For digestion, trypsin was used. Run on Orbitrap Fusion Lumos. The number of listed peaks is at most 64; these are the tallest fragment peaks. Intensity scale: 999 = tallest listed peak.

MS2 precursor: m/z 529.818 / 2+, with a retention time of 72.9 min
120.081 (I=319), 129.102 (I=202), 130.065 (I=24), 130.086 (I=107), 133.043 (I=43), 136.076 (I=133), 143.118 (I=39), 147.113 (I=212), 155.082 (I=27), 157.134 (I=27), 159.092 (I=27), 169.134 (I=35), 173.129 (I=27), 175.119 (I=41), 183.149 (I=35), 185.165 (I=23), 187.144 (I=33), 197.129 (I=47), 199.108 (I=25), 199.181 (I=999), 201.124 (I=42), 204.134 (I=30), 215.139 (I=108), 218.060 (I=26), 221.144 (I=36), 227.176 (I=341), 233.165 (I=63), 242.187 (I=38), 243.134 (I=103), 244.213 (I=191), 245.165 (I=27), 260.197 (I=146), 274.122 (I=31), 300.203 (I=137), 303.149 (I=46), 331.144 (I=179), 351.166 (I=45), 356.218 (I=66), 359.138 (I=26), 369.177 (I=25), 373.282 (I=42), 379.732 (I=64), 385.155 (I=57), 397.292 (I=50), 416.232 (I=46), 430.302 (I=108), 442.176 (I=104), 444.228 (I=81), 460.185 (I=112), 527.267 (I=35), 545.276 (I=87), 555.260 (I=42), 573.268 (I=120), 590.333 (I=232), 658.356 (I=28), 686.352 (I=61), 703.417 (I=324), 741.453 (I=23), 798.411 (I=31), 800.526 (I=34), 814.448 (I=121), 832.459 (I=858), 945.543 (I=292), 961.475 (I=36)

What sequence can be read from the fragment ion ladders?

At charge 2+, a precursor m/z of 529.818 gives a neutral mass of 1057.621 Da.

y ladder as read from the C-terminus, with water plus a proton (19.018) as the base:
y1 147.113: +128.095 = K
y2 260.197: +113.084 = L/I
y3 373.282: +113.085 = L/I
y4 430.302: +57.020 = G
y5 590.333: +160.031 = C(+57.02)
y6 703.417: +113.084 = L/I
y7 832.459: +129.042 = E
y8 945.543: +113.084 = L/I
Step from the final y ion to the whole peptide (MH+): 113.09 = L/I

We read the b series from the N-terminus, starting from a proton (1.007):
b2 227.176: +226.169 = a gap consistent with L/I + L/I
b3 356.218: +129.042 = E
b? 686.352: +330.134 = a stretch of undetermined residues
From: last b ion; to: whole peptide (MH+ - H2O); difference: 354.27 = a stretch of undetermined residues

Matched to LLELC[Carbamidomethyl]GILK, 1057.621 Da calc. Note that the steps do not separate L from I.

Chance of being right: 99%
Fragment ions:
y1	147.113
y2	260.197
y3	373.282
y4	430.302
y5	590.333
y6	703.417
y7	832.459
y8	945.543
b2	227.176
b3	356.218
b6	686.352
y1-H2O	129.102
y1-NH3	130.086
y2-H2O	242.187
y7-H2O	814.448
a2	199.181
a6	658.356
internal LE-CO	215.139
internal C[Carbamidomethyl]G	218.060
internal LE	243.134
internal LC[Carbamidomethyl]	274.122
internal LC[Carbamidomethyl]G	331.144
internal LC[Carbamidomethyl]GI	444.228
internal ELC[Carbamidomethyl]G	460.185
imm C(cam)	133.043